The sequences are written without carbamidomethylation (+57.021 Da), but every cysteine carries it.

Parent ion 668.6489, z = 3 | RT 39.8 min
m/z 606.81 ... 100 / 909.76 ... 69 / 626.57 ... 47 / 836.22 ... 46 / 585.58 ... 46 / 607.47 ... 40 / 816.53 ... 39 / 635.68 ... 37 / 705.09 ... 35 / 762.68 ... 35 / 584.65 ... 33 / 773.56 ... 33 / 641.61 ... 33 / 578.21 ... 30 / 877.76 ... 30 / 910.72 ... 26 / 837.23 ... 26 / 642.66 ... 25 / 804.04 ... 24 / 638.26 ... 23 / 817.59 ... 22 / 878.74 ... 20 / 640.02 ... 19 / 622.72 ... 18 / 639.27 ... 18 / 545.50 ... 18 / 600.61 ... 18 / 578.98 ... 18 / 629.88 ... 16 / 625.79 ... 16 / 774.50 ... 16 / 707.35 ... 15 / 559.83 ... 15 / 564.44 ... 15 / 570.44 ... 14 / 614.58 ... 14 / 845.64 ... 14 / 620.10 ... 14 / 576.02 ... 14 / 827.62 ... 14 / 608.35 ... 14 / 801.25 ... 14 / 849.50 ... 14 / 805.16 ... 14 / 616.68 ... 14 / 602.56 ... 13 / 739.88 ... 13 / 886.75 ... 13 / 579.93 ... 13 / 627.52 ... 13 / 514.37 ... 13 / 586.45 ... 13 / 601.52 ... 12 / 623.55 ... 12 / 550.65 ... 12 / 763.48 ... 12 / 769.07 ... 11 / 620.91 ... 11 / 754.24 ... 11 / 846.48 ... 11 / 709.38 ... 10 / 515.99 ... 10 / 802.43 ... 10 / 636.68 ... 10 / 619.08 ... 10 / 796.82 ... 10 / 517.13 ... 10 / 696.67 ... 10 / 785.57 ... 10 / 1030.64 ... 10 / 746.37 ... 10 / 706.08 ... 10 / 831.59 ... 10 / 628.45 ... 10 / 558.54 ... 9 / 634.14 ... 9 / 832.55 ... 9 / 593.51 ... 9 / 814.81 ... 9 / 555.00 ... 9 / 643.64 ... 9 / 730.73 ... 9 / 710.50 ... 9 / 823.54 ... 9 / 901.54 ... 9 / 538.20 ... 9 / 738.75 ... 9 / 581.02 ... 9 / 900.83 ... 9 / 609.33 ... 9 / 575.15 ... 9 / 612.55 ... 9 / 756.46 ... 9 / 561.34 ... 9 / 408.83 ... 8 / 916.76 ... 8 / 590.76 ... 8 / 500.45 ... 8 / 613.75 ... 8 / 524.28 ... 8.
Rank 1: GEM(ox)M(ox)DLQHGSLFLQTHK
Assignment confidence: 99%
PTMs: oxidation on M3 and oxidation on M4; Formula: C85H134N24O28S2; Backbone bonds with an ion: 10 of 16; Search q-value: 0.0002; Precursor neutral mass: 2002.925 Da
Peak annotations: [(515.99, "y9(2+)"), (559.83, "b10(2+)"), (578.21, "b5-H2O"), (584.65, "y10(2+)"), (606.81, "y15(3+)"), (626.57, "y5"), (627.52, "y5 M+1"), (705.09, "y12(2+)"), (709.38, "b6"), (762.68, "y13(2+)"), (773.56, "y6"), (774.50, "y6 M+1"), (836.22, "y14(2+)"), (886.75, "y7"), (909.76, "y15(2+)"), (1030.64, "y9")]

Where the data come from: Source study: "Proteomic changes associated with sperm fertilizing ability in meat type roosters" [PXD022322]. Origin (species): Gallus gallus. Experimental condition: material: spermatozoa. Digestion: trypsin. The mass spectrometer used for acquisition was LTQ Orbitrap Velos. Fragments were measured at unit resolution, so match them within 0.5 m/z.